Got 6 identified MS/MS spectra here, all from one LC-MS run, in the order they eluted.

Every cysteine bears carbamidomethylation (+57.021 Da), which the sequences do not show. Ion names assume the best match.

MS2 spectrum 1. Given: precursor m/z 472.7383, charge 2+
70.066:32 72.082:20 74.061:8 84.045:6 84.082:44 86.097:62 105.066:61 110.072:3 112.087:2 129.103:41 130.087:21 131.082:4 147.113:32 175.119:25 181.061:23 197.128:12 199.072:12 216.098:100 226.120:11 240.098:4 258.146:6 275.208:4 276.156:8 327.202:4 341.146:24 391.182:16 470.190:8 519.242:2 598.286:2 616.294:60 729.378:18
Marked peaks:
147.113 y1
276.156 y2
391.182 y3
519.242 y4
616.294 y5
729.378 y6
216.098 b2
129.103 y1-H2O
130.087 y1-NH3
258.146 y2-H2O
598.286 y5-H2O
199.072 b2-NH3
226.120 internal PQ
341.146 internal PQD
470.190 internal PQDE
70.066 imm. P
84.045 imm. E-H2O
84.082 imm. K-NH3
86.097 imm. L/I
Hits:
1. SQLPQDEK | 99%
Mods: none
Calculated mass: 943.4611 Da

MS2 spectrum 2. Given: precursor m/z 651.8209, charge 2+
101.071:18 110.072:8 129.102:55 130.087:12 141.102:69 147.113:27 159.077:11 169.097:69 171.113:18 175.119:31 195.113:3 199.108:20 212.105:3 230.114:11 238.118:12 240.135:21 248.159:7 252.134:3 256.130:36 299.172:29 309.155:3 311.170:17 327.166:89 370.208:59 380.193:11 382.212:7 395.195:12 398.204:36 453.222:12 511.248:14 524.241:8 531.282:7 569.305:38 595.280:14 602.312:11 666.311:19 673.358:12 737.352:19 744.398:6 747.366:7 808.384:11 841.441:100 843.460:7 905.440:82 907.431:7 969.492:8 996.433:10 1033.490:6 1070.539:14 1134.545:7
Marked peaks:
147.113 y1
248.159 y2
395.195 y3
524.241 y4
595.280 y5
666.311 y6
737.352 y7
808.384 y8
905.440 y9
453.222 y9^2
1033.490 y11
1134.545 y12
169.097 b2
327.166 b4
398.204 b5
129.102 y1-H2O
130.087 y1-NH3
602.312 y6-CH4SO
841.441 y9-CH4SO
1070.539 y12-CH4SO
252.134 b3-H2O
309.155 b4-H2O
380.193 b5-H2O
141.102 a2
299.172 a4
370.208 a5
159.077 internal TG
171.113 internal PT-CO
199.108 internal PT
230.114 internal TGA
238.118 internal PTG-H2O
240.135 internal APA
256.130 internal PTG
311.170 internal APAA
511.248 internal PAAAAE
Hits:
1. APTGAPAAAAEM(ox)TK | 99%
Mods: oxidation on M12
Calculated mass: 1301.6286 Da

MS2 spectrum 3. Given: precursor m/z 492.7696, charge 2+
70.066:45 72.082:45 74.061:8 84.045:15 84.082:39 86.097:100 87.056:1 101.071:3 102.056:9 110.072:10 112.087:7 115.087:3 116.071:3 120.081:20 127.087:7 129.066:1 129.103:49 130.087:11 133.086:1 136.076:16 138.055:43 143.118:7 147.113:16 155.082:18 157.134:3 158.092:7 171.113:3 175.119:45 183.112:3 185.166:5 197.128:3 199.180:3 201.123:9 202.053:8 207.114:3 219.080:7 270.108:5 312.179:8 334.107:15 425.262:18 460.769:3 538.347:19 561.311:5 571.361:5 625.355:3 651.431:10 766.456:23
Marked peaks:
175.119 y1
312.179 y2
425.262 y3
538.347 y4
651.431 y5
766.456 y6
219.080 b2
334.107 b3
158.092 y1-NH3
155.082 b2-CH4SO
270.108 b3-CH4SO
460.769 precursor-CH4SO^2
86.097 imm. L/I
110.072 imm. H
112.087 imm. R-NH3
Hits:
1. AM(ox)DIILHR | 99%
Mods: oxidation on M2
Calculated mass: 983.5222 Da

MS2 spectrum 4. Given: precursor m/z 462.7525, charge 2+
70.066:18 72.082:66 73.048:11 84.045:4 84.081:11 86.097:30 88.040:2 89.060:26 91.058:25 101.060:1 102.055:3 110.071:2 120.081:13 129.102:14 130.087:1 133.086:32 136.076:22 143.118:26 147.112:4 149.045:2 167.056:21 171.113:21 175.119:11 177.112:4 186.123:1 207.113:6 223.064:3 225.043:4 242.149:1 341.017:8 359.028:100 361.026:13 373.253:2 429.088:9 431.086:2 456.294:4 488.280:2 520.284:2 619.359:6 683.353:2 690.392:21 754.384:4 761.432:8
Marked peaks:
175.119 y1
373.253 y3
520.284 y4
683.353 y5
754.384 y6
171.113 b2
242.149 b3
456.294 y4-CH4SO
690.392 y6-CH4SO
761.432 y7-CH4SO
143.118 a2
72.082 imm. V
136.076 imm. Y
Hits:
1. VAAYM(ox)VVR | 99%
Mods: oxidation on M5
Calculated mass: 923.4899 Da

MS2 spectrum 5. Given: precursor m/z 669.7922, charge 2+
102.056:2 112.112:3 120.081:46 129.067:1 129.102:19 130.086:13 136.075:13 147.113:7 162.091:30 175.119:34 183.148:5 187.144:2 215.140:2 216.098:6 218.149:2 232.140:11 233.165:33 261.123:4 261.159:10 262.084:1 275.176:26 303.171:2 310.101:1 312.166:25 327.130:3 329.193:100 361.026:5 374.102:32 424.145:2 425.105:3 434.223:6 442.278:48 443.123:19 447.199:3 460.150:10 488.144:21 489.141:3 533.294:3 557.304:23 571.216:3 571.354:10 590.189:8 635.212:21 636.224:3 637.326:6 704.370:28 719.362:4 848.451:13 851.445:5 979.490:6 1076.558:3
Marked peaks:
175.119 y1
232.140 y2
329.193 y3
442.278 y4
557.304 y5
704.370 y6
851.445 y7
374.102 b3
488.144 b4
635.212 b5
312.166 y3-NH3
310.101 b3-CH4SO
424.145 b4-CH4SO
571.216 b5-CH4SO
460.150 a4
262.084 internal M(ox)N
120.081 imm. F
Hits:
1. (pyro)-QDM(ox)NFFDIPGR | 99%
Mods: cyclisation to pyroglutamate on the N-terminus and oxidation on M3
Calculated mass: 1337.5710 Da

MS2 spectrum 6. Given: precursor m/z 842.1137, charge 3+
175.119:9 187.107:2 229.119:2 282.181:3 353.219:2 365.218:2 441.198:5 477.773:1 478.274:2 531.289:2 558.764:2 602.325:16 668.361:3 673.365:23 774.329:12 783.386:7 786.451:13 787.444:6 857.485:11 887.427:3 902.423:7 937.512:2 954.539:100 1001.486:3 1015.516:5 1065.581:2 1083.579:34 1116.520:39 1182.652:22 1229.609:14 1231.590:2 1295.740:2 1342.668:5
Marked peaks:
175.119 y1
531.289 y4
602.325 y5
673.365 y6
786.451 y7
857.485 y8
954.539 y9
477.773 y9^2
1083.579 y10
1182.652 y11
1295.740 y12
668.361 b6
783.386 b7
1001.486 b9
1116.520 b10
558.764 b10^2
1229.609 b11
937.512 y9-NH3
187.107 a2
229.119 internal VE
282.181 internal PAL
353.219 internal PALA
441.198 internal PVED
Hits:
1. DVKPVEDFADLLVEPALAANIER | 99%
Mods: none
Calculated mass: 2523.3221 Da

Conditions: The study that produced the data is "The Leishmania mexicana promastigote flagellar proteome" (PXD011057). Organism(s): Leishmania mexicana MHOM/GT/2001/U1103. Calcium shock and shearing, sucrose gradient centrifugation, 1% octylglucoside soluble/insoluble split; SDS-PAGE lanes cut into eight gel slices, TCEP/iodoacetamide, PNGase F deglycosylation, trypsin digestion, C18 desalting; Ultimate 3000 RSLCnano coupled to Q Exactive Orbitrap. Experimental condition: run type: fraction series; time: promastigote stage; material: deflagellated cell bodies; extract: detergent-soluble (1% octylglucoside supernatant); fraction: gel slice 3. The peptides come from proteins digested with trypsin. The instrument in this experiment was Q Exactive.